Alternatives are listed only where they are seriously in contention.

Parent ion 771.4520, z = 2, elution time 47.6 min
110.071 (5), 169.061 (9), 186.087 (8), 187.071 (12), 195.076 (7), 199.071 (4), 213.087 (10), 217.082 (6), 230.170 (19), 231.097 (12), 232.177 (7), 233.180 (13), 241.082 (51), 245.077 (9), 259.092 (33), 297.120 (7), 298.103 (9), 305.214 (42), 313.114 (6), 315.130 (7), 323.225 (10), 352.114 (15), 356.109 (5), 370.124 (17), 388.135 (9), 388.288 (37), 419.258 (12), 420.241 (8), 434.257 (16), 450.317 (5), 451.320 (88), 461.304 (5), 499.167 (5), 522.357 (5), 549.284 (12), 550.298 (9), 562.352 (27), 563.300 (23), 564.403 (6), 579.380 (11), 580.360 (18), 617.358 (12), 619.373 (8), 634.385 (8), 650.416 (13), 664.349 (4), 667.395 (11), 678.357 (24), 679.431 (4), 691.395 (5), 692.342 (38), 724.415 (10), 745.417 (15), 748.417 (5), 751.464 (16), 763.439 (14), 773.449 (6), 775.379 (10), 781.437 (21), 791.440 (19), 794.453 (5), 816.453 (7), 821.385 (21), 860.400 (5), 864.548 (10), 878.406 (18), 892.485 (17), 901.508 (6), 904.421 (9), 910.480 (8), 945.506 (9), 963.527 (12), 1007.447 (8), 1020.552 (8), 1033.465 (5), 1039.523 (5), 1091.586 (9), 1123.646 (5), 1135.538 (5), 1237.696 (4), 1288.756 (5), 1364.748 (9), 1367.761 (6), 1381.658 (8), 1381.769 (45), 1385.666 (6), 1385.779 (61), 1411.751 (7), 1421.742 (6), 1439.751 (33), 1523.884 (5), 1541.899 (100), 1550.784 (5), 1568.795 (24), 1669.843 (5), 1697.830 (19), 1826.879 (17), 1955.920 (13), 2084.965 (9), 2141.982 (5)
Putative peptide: [TMTpro]-NMQLTAGAK[TMTpro] - 99%
Modified residues: a TMTpro tag on the N-terminus and a TMTpro tag on K9
Formula: C54[13C]14H118N14[15N]4O19S
Monoisotopic mass: 1540.8892 Da
Precursor mass error: +0.1 ppm
Explained intensity: 30%
Bond coverage: 8 of 8
Observed mass: 1540.889 Da
Residues the ladder does not order: none
Interpreted peaks: 451.320 [y1] | 522.357 [y2] | 579.380 [y3] | 650.416 [y4] | 751.464 [y5] | 864.548 [y6] | 1123.646 [y8] | 419.258 [b1] | 550.298 [b2] | 678.357 [b3] | 791.440 [b4] | 892.485 [b5] | 963.527 [b6] | 1020.552 [b7] | 1091.586 [b8] | 562.352 [y3-NH3] | 1541.899 [precursor] | 305.214 [cleaved tag]

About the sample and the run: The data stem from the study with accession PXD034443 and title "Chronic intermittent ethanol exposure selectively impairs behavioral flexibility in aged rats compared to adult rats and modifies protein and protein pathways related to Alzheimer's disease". Material from Rattus norvegicus was analysed. Young adult (8 weeks) and aged (70 weeks) rats received ethanol or water by gavage every other day ten times, then were tested for spatial memory and behavioral flexibility. Hippocampal proteomes and phosphoproteomes were compared between ethanol- and water-treated rats within each age group using TMTpro multiplexing, with one plex per age group fractionated into many runs. Conditions of this sample: material: hippocampus; time: aged (70 weeks old at start); tmt mix: ethanol gavage and water gavage rats; fraction: 11. Protein digestion was performed with trypsin. The peptides were measured on Q Exactive HF.